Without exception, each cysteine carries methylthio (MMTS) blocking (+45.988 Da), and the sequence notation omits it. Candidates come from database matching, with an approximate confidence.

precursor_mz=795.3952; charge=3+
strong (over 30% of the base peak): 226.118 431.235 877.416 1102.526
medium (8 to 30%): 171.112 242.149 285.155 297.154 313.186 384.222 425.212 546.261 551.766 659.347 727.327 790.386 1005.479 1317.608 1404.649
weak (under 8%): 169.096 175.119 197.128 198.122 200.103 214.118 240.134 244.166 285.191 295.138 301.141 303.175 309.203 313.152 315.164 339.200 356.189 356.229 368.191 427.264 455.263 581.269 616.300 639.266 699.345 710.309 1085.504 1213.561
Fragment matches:
b2 171.112
y1 175.119
internal PQ-CO 198.122
internal QA 200.103
internal AAA 214.118
internal PQ 226.118
b3 242.149
internal AAAA 285.155
a4 285.191
internal SQP-H2O 295.138
internal PQA 297.154
y2 303.175
internal SQP 313.152
b4 313.186
internal AAAT 315.164
a5 356.229
b5 384.222
internal PQAQ 425.212
a6 427.264
y3 431.235
b6 455.263
y4 546.261
y9++ 551.766
y5 659.347
y6 790.386
y7 877.416
y8 1005.479
y9-NH3 1085.504
y9 1102.526
y10-NH3 1213.561
y11 1317.608
y12 1404.649
Top hit: AVAAAATPQAQSSQPQSMLDQQR 0.99
Modified residues: none | Calculated mass: 2383.1550 Da | Explained intensity: 88% | Taxon: Homo sapiens | Measured neutral mass: 2383.164 Da | Specificity: one end was not made by the enzyme | Order not shown by the fragments: A1-V2, T7-Q11, S13-Q14

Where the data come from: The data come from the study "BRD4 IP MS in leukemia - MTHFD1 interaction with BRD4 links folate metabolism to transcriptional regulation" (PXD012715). Species sampled: Homo sapiens. The sample: material: nuclear extract of leukemia cells; extract: BRD4 immunopurification, on-bead digest. Digestion was done with trypsin. Precursors were fragmented using HCD; instrument: Q Exactive.